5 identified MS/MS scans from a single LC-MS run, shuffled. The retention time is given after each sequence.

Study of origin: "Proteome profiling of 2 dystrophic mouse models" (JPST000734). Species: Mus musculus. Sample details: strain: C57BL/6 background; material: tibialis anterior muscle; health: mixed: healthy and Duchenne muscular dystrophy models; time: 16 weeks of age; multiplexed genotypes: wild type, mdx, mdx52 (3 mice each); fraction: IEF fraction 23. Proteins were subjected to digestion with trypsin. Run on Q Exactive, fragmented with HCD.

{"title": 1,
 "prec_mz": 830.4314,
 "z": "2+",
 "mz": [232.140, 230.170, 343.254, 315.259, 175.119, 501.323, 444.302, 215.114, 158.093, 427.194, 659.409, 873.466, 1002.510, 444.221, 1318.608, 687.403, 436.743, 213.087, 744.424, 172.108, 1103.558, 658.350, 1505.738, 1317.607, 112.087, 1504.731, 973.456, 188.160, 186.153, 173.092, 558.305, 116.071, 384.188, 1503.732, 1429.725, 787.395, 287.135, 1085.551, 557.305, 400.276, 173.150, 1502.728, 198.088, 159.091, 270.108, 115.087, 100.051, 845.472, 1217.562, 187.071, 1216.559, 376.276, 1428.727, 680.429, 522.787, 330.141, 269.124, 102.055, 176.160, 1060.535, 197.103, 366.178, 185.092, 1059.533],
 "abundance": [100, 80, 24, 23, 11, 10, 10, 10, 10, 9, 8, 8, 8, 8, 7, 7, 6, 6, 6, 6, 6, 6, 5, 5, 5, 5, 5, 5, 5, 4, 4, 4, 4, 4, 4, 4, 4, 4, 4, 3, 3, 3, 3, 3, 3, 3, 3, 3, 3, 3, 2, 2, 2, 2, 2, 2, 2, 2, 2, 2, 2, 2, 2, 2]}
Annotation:
mz,ion
175.119,y1
232.140,y2
444.221,y4
557.305,y5
658.350,y6
787.395,y7
973.456,y9
1216.559,y11
1317.607,y12
343.254,b1
444.302,b2
501.323,b3
687.403,b4
744.424,b5
873.466,b6
1002.510,b7
1103.558,b8
1428.727,b11
158.093,y1-17
215.114,y2-17
330.141,y3-17
427.194,y4-17
1085.551,b8-18
315.259,a1
659.409,a4
845.472,a6
185.092,int PD-28
187.071,int GE
213.087,int PD
270.108,int PDG
102.055,E immonium
112.087,R-17 immonium
159.091,W immonium
230.170,tag ion
1217.562,y11+i
1318.608,y12+i
1429.725,b11+i
Leading candidate: [TMT6plex]-ITGWGEETLPDGR, very strong
Eluted at 49.3 min

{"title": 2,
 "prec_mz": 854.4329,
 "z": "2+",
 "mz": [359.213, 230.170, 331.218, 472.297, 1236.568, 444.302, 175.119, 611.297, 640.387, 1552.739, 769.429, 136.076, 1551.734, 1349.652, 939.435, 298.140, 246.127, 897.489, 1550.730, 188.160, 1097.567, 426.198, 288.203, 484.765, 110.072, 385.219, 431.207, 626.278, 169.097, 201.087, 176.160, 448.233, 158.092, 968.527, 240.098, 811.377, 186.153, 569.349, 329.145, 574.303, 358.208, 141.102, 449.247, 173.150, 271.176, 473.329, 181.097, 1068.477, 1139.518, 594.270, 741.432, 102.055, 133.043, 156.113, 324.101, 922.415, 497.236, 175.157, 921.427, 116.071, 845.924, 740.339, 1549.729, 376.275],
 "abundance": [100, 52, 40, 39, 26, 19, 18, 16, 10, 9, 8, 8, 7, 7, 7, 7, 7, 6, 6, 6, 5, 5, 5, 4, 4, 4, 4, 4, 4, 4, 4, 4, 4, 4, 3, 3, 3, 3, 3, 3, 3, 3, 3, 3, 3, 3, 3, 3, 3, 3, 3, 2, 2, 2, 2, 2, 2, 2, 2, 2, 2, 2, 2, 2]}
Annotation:
mz,ion
175.119,y1
288.203,y2
448.233,y3
611.297,y4
740.339,y5
811.377,y6
939.435,y7
1068.477,y8
1139.518,y9
1236.568,y10
1349.652,y11
359.213,b1
472.297,b2
569.349,b3
640.387,b4
769.429,b5
897.489,b6
968.527,b7
1097.567,b8
158.092,y1-17
271.176,y2-17
431.207,y3-17
594.270,y4-17
921.427,y7-18
922.415,y7-17
331.218,a1
444.302,a2
741.432,a5
845.924,p-17^2
141.102,int PA-28
169.097,int PA
201.087,int AE
298.140,int PAE
324.101,int YC[Carbamidomethyl]
329.145,int AEQ
426.198,int PAEQ
497.236,int PAEQA
626.278,int PAEQAE
102.055,E immonium
133.043,C(cam) immonium
136.076,Y immonium
230.170,tag ion
Leading candidate: [TMT6plex]-ELPAEQAEYC[Carbamidomethyl]IR, very strong
Eluted at 42.4 min

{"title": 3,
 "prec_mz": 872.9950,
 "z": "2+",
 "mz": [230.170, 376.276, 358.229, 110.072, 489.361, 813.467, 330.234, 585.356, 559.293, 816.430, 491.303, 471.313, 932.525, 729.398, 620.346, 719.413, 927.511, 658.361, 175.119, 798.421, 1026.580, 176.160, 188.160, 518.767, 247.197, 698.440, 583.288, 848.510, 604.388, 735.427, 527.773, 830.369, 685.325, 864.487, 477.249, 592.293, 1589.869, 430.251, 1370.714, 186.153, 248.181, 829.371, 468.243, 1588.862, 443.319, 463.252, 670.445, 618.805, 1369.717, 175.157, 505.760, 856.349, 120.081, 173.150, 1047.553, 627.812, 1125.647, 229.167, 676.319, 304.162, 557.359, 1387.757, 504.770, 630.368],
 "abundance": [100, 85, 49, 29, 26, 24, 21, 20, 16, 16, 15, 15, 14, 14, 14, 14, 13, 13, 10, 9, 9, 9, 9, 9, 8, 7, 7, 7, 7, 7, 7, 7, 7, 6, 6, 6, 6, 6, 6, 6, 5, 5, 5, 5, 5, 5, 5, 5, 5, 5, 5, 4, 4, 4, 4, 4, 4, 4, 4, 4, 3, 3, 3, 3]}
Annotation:
mz,ion
376.276,y1
491.303,y2
620.346,y3
719.413,y4
932.525,y6
1047.553,y7
1387.757,y10
358.229,b1
471.313,b2
585.356,b3
698.440,b4
813.467,b5
927.511,b6
1026.580,b7
1125.647,b8
1369.717,b10
330.234,a1
443.319,a2
557.359,a3
670.445,a4
864.487,p-17^2
230.170,tag ion
1370.714,b10+i
Leading candidate: [TMT6plex]-QLNLDNVVEDK[TMT6plex], very strong
Eluted at 49.8 min

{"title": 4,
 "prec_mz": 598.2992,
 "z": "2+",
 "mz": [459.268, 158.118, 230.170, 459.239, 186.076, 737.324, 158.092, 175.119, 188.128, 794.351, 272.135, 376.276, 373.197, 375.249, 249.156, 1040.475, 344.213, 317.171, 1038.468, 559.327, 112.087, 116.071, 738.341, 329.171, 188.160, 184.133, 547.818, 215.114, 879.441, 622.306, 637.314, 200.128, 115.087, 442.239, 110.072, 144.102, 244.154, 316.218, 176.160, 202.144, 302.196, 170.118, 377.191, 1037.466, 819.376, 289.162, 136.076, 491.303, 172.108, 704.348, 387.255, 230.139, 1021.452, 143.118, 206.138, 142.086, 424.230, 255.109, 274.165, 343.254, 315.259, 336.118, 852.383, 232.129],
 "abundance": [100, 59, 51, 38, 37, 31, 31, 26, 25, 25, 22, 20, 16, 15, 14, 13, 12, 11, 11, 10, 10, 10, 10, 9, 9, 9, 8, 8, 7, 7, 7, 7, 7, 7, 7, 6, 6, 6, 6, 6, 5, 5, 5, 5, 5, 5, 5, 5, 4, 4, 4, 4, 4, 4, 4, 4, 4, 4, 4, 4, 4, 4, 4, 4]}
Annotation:
mz,ion
175.119,y1
289.162,y3
459.268,y5
230.139,y5^2
852.383,y8
344.213,b1
459.239,b2
622.306,b3
737.324,b4
794.351,b5
158.092,y1-17
215.114,y2-17
272.135,y3-17
442.239,y5-17
316.218,a1
336.118,int YDG
112.087,R-17 immonium
136.076,Y immonium
230.170,tag ion
Leading candidate: [TMT6plex]-NDYDGIGGR, very strong
Eluted at 26.8 min

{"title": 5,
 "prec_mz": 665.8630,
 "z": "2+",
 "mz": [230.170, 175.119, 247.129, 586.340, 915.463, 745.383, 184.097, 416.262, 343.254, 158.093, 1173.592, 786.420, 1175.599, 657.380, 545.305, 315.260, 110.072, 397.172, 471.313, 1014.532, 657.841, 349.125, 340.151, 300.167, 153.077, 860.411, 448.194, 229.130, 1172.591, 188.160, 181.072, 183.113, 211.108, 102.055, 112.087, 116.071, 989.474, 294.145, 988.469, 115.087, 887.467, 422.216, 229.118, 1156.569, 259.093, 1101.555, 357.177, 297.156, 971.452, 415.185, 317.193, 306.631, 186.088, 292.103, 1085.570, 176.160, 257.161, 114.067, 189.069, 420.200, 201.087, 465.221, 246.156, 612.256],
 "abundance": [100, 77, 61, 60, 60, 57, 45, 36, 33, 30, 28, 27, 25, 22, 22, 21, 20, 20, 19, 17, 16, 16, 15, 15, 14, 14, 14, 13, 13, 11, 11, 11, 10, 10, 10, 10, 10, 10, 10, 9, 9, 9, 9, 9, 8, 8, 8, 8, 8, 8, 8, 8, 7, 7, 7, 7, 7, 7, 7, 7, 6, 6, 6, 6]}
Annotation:
mz,ion
175.119,y1
246.156,y2
317.193,y3
416.262,y4
545.305,y5
745.383,y7
860.411,y8
988.469,y9
343.254,b1
471.313,b2
586.340,b3
657.380,b4
786.420,b5
915.463,b6
1014.532,b7
1085.570,b8
158.093,y1-17
229.130,y2-17
300.167,y3-17
971.452,y9-17
315.260,a1
887.467,a6
201.087,int AE
211.108,int EV-18
229.118,int EV
259.093,int EE
102.055,E immonium
112.087,R-17 immonium
230.170,tag ion
989.474,y9+i
Leading candidate: [TMT6plex]-LQDAEEVAAR, very strong
Eluted at 36.5 min